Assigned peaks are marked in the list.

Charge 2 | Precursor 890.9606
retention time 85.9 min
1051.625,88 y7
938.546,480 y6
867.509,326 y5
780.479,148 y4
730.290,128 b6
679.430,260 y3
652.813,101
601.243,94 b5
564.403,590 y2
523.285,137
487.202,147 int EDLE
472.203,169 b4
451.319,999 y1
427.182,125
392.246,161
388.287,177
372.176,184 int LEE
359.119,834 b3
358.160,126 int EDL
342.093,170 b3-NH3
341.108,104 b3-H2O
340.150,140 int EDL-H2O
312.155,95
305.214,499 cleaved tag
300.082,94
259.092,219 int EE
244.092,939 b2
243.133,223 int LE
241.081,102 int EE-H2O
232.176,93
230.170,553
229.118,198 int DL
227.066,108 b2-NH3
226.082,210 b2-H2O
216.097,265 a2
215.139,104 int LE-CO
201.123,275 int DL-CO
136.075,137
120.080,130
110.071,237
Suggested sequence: NEDLEEIASTDLK[TMTpro] (99%)
Mods: a TMTpro tag on K13 | Error: +0.2 ppm | Share of listed intensity explained: 80% | Backbone bonds with an ion: 11 of 12 | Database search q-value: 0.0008 | From protein: Immunoglobulin-binding protein 1 (Igbp1, Q61249) | Location: 66-78 | Species: Mus musculus | Neutral mass: 1779.907 Da | Residues whose order the peaks leave open: N1-E2

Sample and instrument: Source species: Mus musculus. Sample details: material: chondrocytes; extract: total protein (unenriched); fraction: 04. The digest was prepared with trypsin. Mass spectrometer: Orbitrap Fusion Lumos.